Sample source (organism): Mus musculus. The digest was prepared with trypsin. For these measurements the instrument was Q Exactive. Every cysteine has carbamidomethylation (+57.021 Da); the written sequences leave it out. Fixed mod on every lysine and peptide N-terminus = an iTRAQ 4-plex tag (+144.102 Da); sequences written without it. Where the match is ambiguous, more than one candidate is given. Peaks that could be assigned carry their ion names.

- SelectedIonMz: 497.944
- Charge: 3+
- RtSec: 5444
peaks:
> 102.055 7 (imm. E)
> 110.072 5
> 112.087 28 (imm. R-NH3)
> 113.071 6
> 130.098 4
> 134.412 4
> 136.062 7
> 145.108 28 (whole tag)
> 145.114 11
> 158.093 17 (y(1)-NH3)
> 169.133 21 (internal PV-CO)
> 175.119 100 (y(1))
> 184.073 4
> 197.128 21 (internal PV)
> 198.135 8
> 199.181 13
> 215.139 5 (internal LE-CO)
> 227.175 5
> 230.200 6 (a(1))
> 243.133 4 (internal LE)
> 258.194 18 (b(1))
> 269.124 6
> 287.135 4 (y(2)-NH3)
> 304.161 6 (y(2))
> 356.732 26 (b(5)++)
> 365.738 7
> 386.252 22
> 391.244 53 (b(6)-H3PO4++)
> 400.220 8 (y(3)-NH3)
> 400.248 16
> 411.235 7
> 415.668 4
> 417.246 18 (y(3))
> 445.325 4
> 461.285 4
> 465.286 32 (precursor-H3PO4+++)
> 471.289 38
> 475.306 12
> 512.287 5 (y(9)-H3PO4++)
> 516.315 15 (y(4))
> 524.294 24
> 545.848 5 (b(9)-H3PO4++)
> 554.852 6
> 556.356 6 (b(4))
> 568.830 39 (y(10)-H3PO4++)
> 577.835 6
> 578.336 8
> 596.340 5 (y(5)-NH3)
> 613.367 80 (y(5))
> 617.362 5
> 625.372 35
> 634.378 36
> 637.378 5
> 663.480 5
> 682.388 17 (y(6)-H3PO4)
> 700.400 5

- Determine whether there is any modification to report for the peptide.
  Yes; phosphorylation on S6.

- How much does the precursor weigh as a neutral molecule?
  M = (m/z − 1.00728) × 3 = 1490.810 Da.

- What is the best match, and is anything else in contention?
  LLGQRS[Phospho]PVLER
Certainty: 99%